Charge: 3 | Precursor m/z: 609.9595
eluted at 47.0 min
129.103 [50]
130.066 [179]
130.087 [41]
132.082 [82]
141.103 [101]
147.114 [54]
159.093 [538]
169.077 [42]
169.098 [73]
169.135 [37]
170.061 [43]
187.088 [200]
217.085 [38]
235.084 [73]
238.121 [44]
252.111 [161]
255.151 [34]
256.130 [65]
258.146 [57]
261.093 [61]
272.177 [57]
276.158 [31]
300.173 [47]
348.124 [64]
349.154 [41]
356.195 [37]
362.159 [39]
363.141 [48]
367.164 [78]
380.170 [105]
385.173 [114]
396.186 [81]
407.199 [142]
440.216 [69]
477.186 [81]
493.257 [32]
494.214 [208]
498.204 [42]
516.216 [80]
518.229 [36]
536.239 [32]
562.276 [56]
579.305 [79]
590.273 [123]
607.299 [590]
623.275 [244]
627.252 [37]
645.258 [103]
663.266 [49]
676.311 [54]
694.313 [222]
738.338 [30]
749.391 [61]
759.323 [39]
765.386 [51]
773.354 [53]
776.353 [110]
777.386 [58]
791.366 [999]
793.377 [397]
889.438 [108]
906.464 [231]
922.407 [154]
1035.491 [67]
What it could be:
1. NHQNIWLMPASEMEK (99%)
Mods: none | Monoisotopic mass: 1826.8444 Da | Error: +6.7 ppm | Protein: DNA replication ATP-dependent helicase/nuclease DNA2 (DNA2, P51530) | Location: 460-474 | Order not fixed by the main ion series: N1-H2
Peak assignments: 147.114: y1, 276.158: y2, 407.199: y3, 536.239: y4, 623.275: y5, 694.313: y6, 791.366: y7, 396.186: y7++, 922.407: y8, 1035.491: y9, 252.111: b2, 380.170: b3, 494.214: b4, 607.299: b5, 793.377: b6, 906.464: b7, 129.103: y1-H2O, 130.087: y1-NH3, 258.146: y2-H2O, 518.229: y4-H2O, 773.354: y7-H2O, 235.084: b2-NH3, 362.159: b3-H2O, 363.141: b3-NH3, 477.186: b4-NH3, 590.273: b5-NH3, 776.353: b6-NH3, 889.438: b7-NH3, 579.305: a5, 765.386: a6, 141.103: internal PA-CO, 169.098: internal PA, 217.085: internal SE, 238.121: internal PAS-H2O, 256.130: internal PAS, 261.093: internal EM, 272.177: internal IW-CO, 300.173: internal IW, 348.124: internal SEM, 356.195: internal QNI, 385.173: internal PASE, 493.257: internal HQNI, 516.216: internal PASEM, 645.258: internal PASEME, 159.093: Imm-W

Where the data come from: Material from Homo sapiens was analysed. Digestion: trypsin. Fragmentation technique: HCD.